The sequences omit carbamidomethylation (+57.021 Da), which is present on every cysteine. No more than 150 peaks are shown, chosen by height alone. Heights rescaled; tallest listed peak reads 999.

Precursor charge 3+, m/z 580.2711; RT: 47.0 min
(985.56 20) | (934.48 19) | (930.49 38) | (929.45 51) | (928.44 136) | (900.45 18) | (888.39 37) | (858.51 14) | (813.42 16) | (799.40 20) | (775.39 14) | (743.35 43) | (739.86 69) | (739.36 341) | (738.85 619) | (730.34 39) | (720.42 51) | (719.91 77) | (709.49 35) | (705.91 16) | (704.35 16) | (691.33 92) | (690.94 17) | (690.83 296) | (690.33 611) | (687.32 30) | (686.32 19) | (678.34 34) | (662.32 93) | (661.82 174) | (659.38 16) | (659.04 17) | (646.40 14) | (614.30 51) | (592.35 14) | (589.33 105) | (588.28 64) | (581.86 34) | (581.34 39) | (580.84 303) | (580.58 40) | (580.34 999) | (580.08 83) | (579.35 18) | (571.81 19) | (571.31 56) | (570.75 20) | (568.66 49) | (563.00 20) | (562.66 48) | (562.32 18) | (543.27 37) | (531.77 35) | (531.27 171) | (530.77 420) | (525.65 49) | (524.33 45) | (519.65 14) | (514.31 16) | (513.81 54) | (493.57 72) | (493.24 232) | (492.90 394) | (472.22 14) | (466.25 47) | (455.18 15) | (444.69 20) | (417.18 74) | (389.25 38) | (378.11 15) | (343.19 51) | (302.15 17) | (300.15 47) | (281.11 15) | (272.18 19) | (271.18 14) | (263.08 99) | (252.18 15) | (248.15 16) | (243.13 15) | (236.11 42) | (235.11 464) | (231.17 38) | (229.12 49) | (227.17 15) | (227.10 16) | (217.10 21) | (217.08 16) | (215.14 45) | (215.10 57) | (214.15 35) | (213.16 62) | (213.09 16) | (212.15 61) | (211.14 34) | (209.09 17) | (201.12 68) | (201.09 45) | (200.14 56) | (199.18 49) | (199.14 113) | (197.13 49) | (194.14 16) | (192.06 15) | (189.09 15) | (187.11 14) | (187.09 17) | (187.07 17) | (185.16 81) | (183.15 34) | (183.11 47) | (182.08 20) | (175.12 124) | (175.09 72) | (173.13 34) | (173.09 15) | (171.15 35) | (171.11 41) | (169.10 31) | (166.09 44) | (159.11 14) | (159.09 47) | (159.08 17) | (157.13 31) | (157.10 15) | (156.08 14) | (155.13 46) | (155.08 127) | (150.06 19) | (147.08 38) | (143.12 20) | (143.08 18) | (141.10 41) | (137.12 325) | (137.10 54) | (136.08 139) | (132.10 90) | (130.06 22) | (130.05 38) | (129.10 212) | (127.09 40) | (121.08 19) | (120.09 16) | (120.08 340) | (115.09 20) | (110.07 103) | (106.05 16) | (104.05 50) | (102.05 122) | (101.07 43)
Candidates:
#1 DFPGFDERADAETLR [0.99]
Molecular formula: C75H111N21O27
Monoisotopic mass: 1737.7958 Da
Intensity explained: 50%
Backbone bonds with an ion: 11 of 14
Protein match: Annexin A5 (ANXA5, P08758)
Protein's organism: Homo sapiens
Neutral mass: 1737.791 Da
Stretches of unproven order: D1-F2, A11-E12, T13-L14
Fragment annotation:
* 738.85 = y13^2
* 690.33 = y12^2
* 235.11 = a2
* 530.77 = y9^2
* 492.90 = y13^3
* 739.36 = y13^2+i
* 120.08 = imm. F
* 690.83 = y12^2+i
* 493.24 = y13^3+i
* 661.82 = y11^2
* 531.27 = y9^2+i
* 155.08 = int. PG
* 175.12 = y1
* 102.05 = imm. E
* 589.33 = y5
* 662.32 = y11^2+i
* 691.33 = y12^2+2i
* 417.18 = b4
* 493.57 = y13^3+2i
* 739.86 = y13^2+2i
* 588.28 = y10^2
* 571.31 = y5-H2O
* 197.13 = int. TL-H2O
* 466.25 = y8^2
* 201.09 = int. AE
* 215.14 = int. TL
* 236.11 = a2+i
* 127.09 = int. PG-CO
* 730.34 = y13-NH3^2
* 389.25 = y3
* 531.77 = y9^2+2i
* 687.32 = y6-NH3
* 121.08 = imm. F+i
* 159.08 = int. AD-CO
* 187.07 = int. AD
* 302.15 = int. FPG
* 704.35 = y6
* 173.09 = int. AE-CO
* 775.39 = y7
* 271.18 = y2-NH3

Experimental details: This sample is of Homo sapiens origin. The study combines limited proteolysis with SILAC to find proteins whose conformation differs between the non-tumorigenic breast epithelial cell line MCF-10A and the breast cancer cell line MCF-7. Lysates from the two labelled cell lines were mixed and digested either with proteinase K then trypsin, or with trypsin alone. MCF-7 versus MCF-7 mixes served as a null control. Experimental condition: material: cell lysate; method: SILAC, Q Exactive; silac pair: MCF-10A vs MCF-7. Fragmentation used: HCD.